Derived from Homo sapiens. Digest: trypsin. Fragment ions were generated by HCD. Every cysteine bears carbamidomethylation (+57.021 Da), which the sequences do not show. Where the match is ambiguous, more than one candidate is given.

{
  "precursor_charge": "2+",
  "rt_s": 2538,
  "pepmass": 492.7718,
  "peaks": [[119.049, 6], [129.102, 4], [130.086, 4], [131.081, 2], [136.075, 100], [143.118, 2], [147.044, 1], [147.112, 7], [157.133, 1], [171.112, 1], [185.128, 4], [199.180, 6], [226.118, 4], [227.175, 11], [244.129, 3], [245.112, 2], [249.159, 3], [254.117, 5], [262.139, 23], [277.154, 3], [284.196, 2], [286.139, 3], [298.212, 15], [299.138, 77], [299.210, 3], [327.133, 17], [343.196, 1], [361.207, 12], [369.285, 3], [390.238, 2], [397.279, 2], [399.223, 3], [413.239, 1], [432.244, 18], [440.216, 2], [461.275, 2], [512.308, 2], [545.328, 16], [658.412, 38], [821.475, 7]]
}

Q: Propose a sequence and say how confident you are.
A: YYLLAVDK, probability 0.99

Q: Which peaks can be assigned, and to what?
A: Y immonium 136.08, a2 299.14, y6 658.41, y2 262.14, y4 432.24, b2 327.13, y5 545.33, internal LLA 298.21, y3 361.21, internal LL 227.18, y7 821.48, y1 147.11, internal LL-28 199.18, y1-18 129.10, internal LA 185.13, y1-17 130.09, internal LAVD 399.22, y2-18 244.13, internal AVD 286.14, internal YL 277.15, internal YL-28 249.16, internal LLAV 397.28, y2-17 245.11, internal AV-28 143.12, internal LAV 284.20, b3 440.22, internal YLLA 461.28, internal YLL 390.24, internal AV 171.11, y3-18 343.20, internal LA-28 157.13